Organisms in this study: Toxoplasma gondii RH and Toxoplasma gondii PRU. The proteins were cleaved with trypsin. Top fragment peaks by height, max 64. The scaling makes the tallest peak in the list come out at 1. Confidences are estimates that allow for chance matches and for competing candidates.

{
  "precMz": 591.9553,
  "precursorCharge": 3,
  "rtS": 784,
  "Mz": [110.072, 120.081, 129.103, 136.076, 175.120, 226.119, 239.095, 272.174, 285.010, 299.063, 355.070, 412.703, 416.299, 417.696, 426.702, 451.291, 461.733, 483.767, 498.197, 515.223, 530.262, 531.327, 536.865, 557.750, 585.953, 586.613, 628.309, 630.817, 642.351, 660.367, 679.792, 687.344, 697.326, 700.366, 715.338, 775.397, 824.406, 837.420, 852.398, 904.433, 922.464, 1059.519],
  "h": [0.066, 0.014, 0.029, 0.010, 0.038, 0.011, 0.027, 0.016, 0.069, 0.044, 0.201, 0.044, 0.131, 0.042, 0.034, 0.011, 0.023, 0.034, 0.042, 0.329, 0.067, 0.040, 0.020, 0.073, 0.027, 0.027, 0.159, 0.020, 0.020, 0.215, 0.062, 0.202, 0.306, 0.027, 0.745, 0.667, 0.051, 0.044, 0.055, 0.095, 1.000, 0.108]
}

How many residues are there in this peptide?
It has 15 residues.

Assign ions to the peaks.
922.464 is y7, 715.338 is b7, 775.397 is y6, 515.223 is b5, 697.326 is b7-H2O, 660.367 is y5, 687.344 is a7, 628.309 is b6, 416.299 is y3, 1059.519 is y8, 557.750 is b10++, 530.262 is y8++, 110.072 is immonium H, 679.792 is b12++, 852.398 is b8, 824.406 is a8, 498.197 is b5-NH3, 417.696 is b8-H2O++, 531.327 is y4, 175.120 is y1, 426.702 is b8++, 585.953 is precursor-H2O+++, 461.733 is y7++, 120.081 is immonium F

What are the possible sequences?
- RGEGDLSHFDEDKLR (confidence 99%)

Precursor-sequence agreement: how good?
m/z (calc) = 591.9553; error = -0.1 ppm.

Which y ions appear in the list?
y1, y3, y4, y5, y6, y7 and y8.